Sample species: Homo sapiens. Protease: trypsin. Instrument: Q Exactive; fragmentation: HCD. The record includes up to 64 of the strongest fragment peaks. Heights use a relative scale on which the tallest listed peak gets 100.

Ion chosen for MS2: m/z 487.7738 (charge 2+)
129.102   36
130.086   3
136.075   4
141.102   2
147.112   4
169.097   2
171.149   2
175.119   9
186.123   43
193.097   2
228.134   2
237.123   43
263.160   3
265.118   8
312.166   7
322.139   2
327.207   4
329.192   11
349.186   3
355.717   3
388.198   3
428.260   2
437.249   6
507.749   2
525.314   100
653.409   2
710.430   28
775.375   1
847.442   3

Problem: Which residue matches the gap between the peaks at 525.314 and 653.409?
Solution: They sit 128.095 apart, and that matches lysine (K) (residue mass 128.095).

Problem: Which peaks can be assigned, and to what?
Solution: 175.119 = y1; 329.192 = y3; 428.260 = y4; 525.314 = y5; 263.160 = y5^2; 653.409 = y6; 327.207 = y6^2; 710.430 = y7; 355.717 = y7^2; 437.249 = y8^2; 265.118 = b2; 322.139 = b3; 312.166 = y3-NH3; 237.123 = a2; 186.123 = GK internal; 349.186 = YGK internal; 136.075 = imm. Y

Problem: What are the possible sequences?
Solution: TYGKPVPGR, firm, 99%